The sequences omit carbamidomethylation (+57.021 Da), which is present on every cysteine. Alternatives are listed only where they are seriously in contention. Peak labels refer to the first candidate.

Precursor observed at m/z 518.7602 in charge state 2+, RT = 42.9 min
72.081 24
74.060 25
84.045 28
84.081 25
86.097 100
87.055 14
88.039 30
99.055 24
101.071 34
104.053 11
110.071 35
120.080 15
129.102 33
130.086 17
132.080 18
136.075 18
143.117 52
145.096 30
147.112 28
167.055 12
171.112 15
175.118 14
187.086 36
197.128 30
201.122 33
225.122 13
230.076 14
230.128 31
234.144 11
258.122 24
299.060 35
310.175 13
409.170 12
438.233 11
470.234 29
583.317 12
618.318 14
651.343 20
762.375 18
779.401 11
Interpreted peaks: 147.112 is y_1 +K, 310.175 is y_2 +Y, 438.233 is y_4 +GA, 651.343 is y_7 +GGV, 779.401 is y_8 +Q, 258.122 is b_2 +AW, 129.102 is y_1-H2O, 130.086 is y_1-NH3, 762.375 is y_8-NH3, 230.128 is a_2, 72.081 is imm. V, 84.045 is imm. Q-NH3, 84.081 is imm. K-NH3, 101.071 is imm. Q, 136.075 is imm. Y
Likeliest peptide: AWQGGVGAYK (confidence 80%); else (pyro)-QLDNLGHEK (confidence 15%)

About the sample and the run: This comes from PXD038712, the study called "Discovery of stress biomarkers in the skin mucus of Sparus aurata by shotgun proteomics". Organism(s): Sparus aurata. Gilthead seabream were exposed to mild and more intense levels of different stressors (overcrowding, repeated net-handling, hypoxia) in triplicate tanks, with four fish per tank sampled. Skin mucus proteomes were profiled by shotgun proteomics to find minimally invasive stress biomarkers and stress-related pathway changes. Skin mucus diluted, solubilised with DTT/EDTA buffer, cleaned up with a 2D clean-up kit, SP3 preparation, trypsin/LysC digestion; nanoLC C18 (50 cm) on Q Exactive, positive DDA top-10 HCD. Recorded for this sample: material: skin mucus; treatment: hypoxia. Peptides were produced with trypsin as the protease. The measurements were made on Q Exactive.